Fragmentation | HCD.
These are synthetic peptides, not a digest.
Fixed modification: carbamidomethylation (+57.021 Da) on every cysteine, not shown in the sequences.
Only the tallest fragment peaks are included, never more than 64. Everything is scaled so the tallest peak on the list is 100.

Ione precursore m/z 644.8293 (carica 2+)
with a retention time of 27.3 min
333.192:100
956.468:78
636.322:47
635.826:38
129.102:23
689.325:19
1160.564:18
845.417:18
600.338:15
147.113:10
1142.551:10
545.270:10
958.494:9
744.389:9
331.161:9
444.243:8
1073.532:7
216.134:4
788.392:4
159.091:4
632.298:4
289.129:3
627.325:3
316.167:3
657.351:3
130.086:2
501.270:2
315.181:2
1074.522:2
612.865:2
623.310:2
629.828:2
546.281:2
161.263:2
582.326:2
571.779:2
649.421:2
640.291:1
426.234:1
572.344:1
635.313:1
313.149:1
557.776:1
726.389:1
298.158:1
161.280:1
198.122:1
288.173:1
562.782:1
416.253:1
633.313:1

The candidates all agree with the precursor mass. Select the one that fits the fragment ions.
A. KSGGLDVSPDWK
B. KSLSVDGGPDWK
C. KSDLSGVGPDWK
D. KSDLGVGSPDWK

D; KSDLGVGSPDWK.

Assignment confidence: very high
Fragment annotation: y1-H2O = 129.102, y1-NH3 = 130.086, y1 = 147.113, imm(W) = 159.091, b2-H2O = 198.122, b2 = 216.134, b3-H2O = 313.149, y2-H2O = 315.181, y2-NH3 = 316.167, b3 = 331.161, y2 = 333.192, a4 = 416.253, b4-H2O = 426.234, b4 = 444.243, b5 = 501.270, y4 = 545.270, b11-H2O++ = 562.782, b11++ = 571.779, a6 = 572.344, b6-H2O = 582.326, b6 = 600.338, y5 = 632.298, p-H2O++ = 635.826, p-NH3++ = 636.322, b7 = 657.351, y6 = 689.325, b8-H2O = 726.389, b8 = 744.389, y7 = 788.392, y8 = 845.417, b10 = 956.468, y9 = 958.494, y10 = 1073.532, b11 = 1142.551, y11 = 1160.564